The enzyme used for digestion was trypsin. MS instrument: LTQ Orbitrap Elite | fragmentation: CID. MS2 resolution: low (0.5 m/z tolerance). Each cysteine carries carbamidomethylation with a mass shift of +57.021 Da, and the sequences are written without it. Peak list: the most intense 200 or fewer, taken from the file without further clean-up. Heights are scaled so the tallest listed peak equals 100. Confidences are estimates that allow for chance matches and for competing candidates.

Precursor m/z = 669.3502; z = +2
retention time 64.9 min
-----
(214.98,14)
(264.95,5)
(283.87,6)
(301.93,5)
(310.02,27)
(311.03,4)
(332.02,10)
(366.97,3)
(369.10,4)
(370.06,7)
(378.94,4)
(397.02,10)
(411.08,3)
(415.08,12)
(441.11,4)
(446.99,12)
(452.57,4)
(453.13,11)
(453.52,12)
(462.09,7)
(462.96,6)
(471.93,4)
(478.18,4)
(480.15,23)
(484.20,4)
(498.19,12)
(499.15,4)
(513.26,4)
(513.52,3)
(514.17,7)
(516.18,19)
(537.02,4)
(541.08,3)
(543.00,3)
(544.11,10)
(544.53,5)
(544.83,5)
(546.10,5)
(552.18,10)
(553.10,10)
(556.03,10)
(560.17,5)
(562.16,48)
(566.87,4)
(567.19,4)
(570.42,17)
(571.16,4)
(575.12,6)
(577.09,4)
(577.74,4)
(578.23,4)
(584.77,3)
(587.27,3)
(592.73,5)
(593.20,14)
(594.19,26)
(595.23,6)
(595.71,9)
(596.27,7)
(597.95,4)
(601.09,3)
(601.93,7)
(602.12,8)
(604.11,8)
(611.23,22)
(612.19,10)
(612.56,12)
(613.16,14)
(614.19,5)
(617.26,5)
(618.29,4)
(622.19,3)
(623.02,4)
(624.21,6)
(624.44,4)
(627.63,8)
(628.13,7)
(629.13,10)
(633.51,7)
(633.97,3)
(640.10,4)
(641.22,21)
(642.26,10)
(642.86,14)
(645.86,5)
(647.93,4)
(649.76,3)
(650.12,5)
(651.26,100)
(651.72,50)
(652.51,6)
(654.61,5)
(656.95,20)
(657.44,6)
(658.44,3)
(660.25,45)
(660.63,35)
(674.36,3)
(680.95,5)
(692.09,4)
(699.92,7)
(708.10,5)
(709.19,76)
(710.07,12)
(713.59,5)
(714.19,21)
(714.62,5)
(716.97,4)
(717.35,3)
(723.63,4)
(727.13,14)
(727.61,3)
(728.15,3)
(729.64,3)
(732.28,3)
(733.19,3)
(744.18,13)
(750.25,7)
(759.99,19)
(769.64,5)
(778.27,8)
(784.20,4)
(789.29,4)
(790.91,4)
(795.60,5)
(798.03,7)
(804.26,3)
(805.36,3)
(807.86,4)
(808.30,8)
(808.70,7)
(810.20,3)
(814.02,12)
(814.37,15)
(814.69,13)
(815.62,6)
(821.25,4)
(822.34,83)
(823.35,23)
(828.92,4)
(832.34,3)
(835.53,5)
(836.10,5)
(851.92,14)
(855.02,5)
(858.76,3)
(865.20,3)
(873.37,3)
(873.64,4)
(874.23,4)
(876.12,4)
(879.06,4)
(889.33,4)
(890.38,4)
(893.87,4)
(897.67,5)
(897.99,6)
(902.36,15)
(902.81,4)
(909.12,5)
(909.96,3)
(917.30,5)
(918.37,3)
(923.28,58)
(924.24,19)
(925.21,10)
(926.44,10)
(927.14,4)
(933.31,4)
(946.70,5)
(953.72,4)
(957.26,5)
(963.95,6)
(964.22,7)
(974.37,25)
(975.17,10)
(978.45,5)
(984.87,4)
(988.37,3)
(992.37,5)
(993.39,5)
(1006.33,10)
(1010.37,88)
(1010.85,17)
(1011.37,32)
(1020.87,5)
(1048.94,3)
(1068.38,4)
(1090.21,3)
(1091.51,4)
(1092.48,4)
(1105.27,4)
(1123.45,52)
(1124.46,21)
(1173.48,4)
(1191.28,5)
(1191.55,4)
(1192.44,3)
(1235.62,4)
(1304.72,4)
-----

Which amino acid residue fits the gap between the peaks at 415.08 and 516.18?
The separation is 101.10, consistent with threonine (T) at residue mass 101.05.

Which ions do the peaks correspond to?
1010.37 -> y9; 822.34 -> y7; 709.19 -> y6; 923.28 -> y8; 1123.45 -> y10; 562.16 -> y10++; 660.25 -> prec-H2O++; 310.02 -> b3-H2O; 594.19 -> y5; 823.35 -> y7 M+1; 611.23 -> b6-H2O; 1124.46 -> y10 M+1; 516.18 -> b5; 924.24 -> y8 M+1; 214.98 -> b2; 744.18 -> b7; 498.19 -> b5-H2O; 710.07 -> y6 M+1; 415.08 -> b4; 446.99 -> y4; 1006.33 -> b9; 612.19 -> b6-H2O M+1; 332.02 -> y3; 595.23 -> y5 M+1; 993.39 -> y9-NH3; 992.37 -> y9-H2O; 1191.55 -> b11; 1173.48 -> b11-H2O; 499.15 -> b5-H2O M+1; 1192.44 -> b11 M+1; 804.26 -> y7-H2O; 873.37 -> b8-H2O; 988.37 -> b9-H2O

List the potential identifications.
LTISTIDFDGQK
Probability: 99%
Other candidates: -

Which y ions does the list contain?
y3, y4, y5, y6, y7, y8, y9 and y10.

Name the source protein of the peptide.
Endonuclease (A4U53_02285, A0A179BQX9, Rhizobium leguminosarum), residues 183 to 194; it is shared, with other genes numbering 15.

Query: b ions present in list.
b2, b4, b5, b7, b9 and b11.

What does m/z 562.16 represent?
What appears at m/z 562.16 is y10++, namely the last 10 residues (ISTIDFDGQK), charge 2+.